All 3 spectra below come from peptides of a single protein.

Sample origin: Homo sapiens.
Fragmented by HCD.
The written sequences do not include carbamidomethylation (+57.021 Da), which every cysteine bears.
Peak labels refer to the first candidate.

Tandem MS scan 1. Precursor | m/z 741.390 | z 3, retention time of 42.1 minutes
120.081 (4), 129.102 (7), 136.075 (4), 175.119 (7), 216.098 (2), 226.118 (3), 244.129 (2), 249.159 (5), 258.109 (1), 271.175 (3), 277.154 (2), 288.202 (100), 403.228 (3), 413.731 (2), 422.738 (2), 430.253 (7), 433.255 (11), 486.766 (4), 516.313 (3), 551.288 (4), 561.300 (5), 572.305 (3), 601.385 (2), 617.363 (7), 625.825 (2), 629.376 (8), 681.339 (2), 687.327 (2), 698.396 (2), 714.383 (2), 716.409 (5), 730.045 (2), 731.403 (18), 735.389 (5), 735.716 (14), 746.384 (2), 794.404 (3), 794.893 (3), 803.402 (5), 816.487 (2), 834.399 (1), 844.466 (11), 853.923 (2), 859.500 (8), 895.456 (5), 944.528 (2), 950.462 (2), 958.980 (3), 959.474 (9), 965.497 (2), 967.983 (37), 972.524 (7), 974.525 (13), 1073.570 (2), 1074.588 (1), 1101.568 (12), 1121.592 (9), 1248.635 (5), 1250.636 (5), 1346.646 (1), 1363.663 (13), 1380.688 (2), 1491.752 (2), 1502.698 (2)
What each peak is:
y1 +R 175.119
y2 +L 288.202
y3 +D 403.228
y4 +L 516.313
y5 +T 617.363
y6 +N 731.403
y7 +K 859.500
y7++ 430.253
y8 +D 974.525
y9 +F 1121.592
y9++ 561.300
y10 +E 1250.636
y10++ 625.825
y15++ 895.456
b2 +YL 277.154
b3 +R 433.255
b5 +PV 629.376
b6 +S 716.409
b7 +Q 844.466
b7++ 422.738
b8 +Q 972.524
b8++ 486.766
b9 +E 1101.568
b9++ 551.288
b10 +F 1248.635
b11 +D 1363.663
b12 +K 1491.752
b12++ 746.384
b13++ +N 803.402
b14++ +T 853.923
b16++ +LD 967.983
y2-NH3 271.175
y6-NH3 714.383
y11-NH3++ 681.339
b6-H2O 698.396
b7-H2O++ 413.731
b11-NH3 1346.646
b13-H2O++ 794.404
b13-NH3++ 794.893
b16-H2O++ 958.980
b16-NH3++ 959.474
a2 249.159
a5 601.385
a8 944.528
a9 1073.570
parent-H2O+++ 735.389
parent-NH3+++ 735.716
int(SQ) 216.098
int(DK) 244.129
int(QE) 258.109
Imm-F 120.081
Imm-Y 136.075
Best match: YLRPVSQQEFDKNTLDLR - confident

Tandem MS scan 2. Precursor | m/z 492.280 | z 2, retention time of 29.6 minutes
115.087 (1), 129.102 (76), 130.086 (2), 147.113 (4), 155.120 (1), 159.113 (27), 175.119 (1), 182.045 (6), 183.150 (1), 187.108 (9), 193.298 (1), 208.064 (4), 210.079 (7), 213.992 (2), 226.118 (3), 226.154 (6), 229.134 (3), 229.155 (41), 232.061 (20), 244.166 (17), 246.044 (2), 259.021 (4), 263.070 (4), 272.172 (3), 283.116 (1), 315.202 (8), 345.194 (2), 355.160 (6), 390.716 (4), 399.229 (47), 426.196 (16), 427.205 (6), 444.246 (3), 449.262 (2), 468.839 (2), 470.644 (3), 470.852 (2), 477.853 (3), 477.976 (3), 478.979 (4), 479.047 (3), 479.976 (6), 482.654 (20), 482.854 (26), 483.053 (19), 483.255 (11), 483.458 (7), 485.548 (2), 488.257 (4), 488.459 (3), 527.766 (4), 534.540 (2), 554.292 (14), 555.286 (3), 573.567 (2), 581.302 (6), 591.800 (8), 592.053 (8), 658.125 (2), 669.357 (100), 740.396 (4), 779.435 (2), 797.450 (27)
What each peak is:
y1 +K 147.113
y2 +P 244.166
y4 +EA 444.246
y7 +KPQ 797.450
y7++ 399.229
b2 +SV 187.108
b3 +K 315.202
b6 +PQE 669.357
b7 +A 740.396
y1-H2O 129.102
y1-NH3 130.086
y2-H2O 226.154
y5-H2O 554.292
y7-H2O 779.435
y7-NH3++ 390.716
a2 159.113
int(PQ) 226.118
int(PQE) 355.160
int(PQEA) 426.196
int(KPQE) 483.255
Best match: SVKPQEAPK - confident

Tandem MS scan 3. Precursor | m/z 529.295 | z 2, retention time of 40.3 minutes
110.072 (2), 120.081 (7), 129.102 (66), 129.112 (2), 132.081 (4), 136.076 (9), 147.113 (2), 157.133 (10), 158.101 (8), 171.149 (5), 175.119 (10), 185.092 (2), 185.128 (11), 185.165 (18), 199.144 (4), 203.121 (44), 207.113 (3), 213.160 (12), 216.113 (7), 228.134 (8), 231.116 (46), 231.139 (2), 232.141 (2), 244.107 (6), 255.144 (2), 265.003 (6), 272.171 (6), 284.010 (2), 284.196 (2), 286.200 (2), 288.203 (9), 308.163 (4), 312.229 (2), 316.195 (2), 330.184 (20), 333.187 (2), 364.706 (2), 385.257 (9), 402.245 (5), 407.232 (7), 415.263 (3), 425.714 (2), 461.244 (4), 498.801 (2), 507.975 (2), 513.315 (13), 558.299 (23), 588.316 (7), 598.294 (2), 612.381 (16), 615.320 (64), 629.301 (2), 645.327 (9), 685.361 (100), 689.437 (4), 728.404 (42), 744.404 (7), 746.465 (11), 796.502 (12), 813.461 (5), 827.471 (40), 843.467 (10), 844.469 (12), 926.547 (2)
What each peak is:
y1 +R 175.119
y2 +G 232.141
y3 +T 333.187
y4 +Q 461.244
y5 +P 558.299
y6 +G 615.320
y6++ 308.163
y7 +L 728.404
y7++ 364.706
y8 +V 827.471
y9 +V 926.547
b2 +MV 231.116
b3 +V 330.184
y6-NH3 598.294
a2 203.121
int(VV-CO) 171.149
int(VL-CO) 185.165
int(VV) 199.144
int(VL) 213.160
int(VVL) 312.229
Imm-R 129.112
Best match: MVVLGPQTGR - confident

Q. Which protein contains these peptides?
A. G-patch domain and KOW motifs-containing protein (GPKOW, Q92917).

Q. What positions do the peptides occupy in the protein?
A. SVKPQEAPK (59-67), YLRPVSQQEFDKNTLDLR (288-305), MVVLGPQTGR (423-432).

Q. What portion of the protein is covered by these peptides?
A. The covered part amounts to 37 of 476 residues (8%).